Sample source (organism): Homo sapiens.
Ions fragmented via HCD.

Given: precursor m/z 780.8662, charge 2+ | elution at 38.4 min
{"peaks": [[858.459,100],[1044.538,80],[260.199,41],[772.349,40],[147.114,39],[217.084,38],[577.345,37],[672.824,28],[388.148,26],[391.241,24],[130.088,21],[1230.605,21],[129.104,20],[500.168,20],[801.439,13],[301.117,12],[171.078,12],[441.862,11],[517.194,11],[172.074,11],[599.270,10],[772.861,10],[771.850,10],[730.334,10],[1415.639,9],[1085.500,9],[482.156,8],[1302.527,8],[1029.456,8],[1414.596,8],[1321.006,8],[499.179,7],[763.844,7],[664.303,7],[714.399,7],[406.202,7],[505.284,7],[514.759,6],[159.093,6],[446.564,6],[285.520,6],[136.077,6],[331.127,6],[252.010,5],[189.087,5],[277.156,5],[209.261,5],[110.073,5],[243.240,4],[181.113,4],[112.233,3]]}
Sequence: TDNGEWGSHSVMLK, probability 0.99
Chemical formula: C66H101N19O23S; Calculated monoisotopic mass: 1559.7038 Da; Mass error: +9.0 ppm; Share of listed intensity explained: 77%; Backbone bonds with an ion: 12 of 13; Source protein: Endosome/lysosome-associated apoptosis and autophagy regulator family member 2 (ELAPOR2, A8MWY0); Protein positions: 238-251; Stretches of unproven order: S10-V11
Peak assignments:
ion	m/z
y1 +K	147.11
y2 +L	260.20
y3 +M	391.24
y5 +SV	577.35
y6 +H	714.40
y7 +S	801.44
y8 +G	858.46
y9 +W	1044.54
y11 +GE	1230.61
y12++ +N	672.82
y13++ +D	730.33
b2 +TD	217.08
b3 +N	331.13
b4 +G	388.15
b5 +E	517.19
y1-H2O	129.10
y1-NH3	130.09
b5-H2O	499.18
b5-NH3	500.17
a2	189.09
p-NH3++	772.35
internal NG	172.07
internal NGE	301.12
immonium H	110.07
immonium W	159.09